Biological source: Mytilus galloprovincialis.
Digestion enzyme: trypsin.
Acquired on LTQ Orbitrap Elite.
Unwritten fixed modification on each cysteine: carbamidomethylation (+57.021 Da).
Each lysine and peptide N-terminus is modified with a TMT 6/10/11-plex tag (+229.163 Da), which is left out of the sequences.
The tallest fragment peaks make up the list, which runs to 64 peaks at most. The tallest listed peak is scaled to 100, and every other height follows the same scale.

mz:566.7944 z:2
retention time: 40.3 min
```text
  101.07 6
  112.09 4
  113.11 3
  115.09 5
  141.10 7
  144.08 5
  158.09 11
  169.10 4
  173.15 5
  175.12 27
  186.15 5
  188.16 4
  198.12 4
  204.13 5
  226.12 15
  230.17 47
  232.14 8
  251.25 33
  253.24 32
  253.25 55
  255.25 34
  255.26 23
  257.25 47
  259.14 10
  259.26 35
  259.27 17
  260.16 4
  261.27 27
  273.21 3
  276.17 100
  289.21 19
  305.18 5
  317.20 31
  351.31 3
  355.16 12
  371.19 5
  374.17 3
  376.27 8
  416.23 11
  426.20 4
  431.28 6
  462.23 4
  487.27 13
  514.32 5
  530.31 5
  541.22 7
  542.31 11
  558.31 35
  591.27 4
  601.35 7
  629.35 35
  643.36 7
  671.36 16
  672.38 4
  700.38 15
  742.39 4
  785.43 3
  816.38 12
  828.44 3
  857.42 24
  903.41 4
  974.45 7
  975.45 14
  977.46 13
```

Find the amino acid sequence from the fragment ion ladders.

For precursor m/z 566.7944 and charge 2+: neutral mass 1131.574 Da.

y ions in order from the C-terminus, measured from water plus a proton (19.018):
y1 175.12: +156.10 = R
y2 276.17: +101.05 = T
y? 462.23: +186.06 = perhaps W, or A + D, or E + G (order unknown)
y? 591.27: +129.04 = E
y? 816.38: +225.11 = perhaps P + Q (order unknown)
Step from the final y ion to the whole peptide (MH+): 316.20 = S with the terminal +229.16

Take a proton (1.007) as the start and read the b series from the N-terminus:
b1 317.20: +316.19 = S with the terminal +229.16
b3 542.31: +225.11 = perhaps P + Q (order unknown)
b4 671.36: +129.05 = E
b5 742.39: +71.03 = A
b6 857.42: +115.03 = D
What remains between the final b ion and the whole peptide (MH+, less water)? 257.15 = perhaps R + T (order unknown)

What the steps support is S{225.11}EADTR; they leave the rest open.

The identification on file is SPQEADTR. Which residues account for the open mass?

225.11 Da is PQ, whose residues add up to 225.111.
Calculated mass 1131.572 Da; observed 1131.574 Da.

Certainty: 0.99
Peak labels: {"y2": 276.17, "intact tag": 230.17, "b1": 317.20, "y1": 175.12, "b6": 857.42, "a1": 289.21, "b4": 671.36, "int. PQE": 355.16, "y7": 816.38, "y1-NH3": 158.09, "b3": 542.31, "y2-NH3": 259.14, "int. PQEAD": 541.22, "a4": 643.36, "imm. Q": 101.07, "a3": 514.32, "b5": 742.39, "y4": 462.23, "imm. R-NH3": 112.09, "int. PQEA": 426.20, "y5": 591.27, "y3-NH3": 374.17}